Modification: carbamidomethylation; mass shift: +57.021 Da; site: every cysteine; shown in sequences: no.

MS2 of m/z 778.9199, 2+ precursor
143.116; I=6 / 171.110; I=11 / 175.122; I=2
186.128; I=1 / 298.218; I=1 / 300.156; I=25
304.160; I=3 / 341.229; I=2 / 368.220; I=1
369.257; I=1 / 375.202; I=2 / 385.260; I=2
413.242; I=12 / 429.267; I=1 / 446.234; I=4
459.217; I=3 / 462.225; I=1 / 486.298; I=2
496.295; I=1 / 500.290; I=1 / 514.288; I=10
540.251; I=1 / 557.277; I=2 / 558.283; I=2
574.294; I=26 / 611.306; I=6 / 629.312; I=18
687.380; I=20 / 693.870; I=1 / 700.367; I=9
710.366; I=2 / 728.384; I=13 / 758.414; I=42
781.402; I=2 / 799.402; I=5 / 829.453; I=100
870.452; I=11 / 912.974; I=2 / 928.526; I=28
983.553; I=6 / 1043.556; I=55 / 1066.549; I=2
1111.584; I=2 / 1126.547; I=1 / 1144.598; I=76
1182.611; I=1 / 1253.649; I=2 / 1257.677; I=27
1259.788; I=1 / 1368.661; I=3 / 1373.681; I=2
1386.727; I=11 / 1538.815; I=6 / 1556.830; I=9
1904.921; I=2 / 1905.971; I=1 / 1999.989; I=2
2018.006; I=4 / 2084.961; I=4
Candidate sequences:
1) AVELTDVAAIQAAER - 0.99
Calculated monoisotopic mass: 1555.8206 Da; Explained intensity: 89%; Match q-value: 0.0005; From protein: Late embryogenesis abundant protein D-34-like (LOC107914741, A0ABM3AM38); Residues: 151-165; Protein's organism: Gossypium hirsutum; Order not shown by the fragments: A1-V2
What each peak is:
143.12,a2
171.11,b2
175.12,y1
300.16,b3
304.16,y2
375.20,y3
413.24,b4
446.23,y4
514.29,b5
557.28,y5-NH3
574.29,y5
611.31,b6-H2O
629.31,b6
687.38,y6
693.87,y13 2+
710.37,b7-H2O
728.38,b7
758.41,y7
781.40,b8-H2O
829.45,y8
870.45,b9
928.53,y9
983.55,b10
1043.56,y10
1111.58,b11
1144.60,y11
1253.65,b13
1257.68,y12
1386.73,y13
1556.83,precursor

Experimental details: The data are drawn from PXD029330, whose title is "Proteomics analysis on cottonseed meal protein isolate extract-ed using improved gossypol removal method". The sample derives from Gossypium hirsutum. Experimental condition: material: cottonseed meal protein isolate; treatment: gossypol removal (phosphoric acid in ethanol). Digestion was done with trypsin. Mass spectrometer: TripleTOF 6600.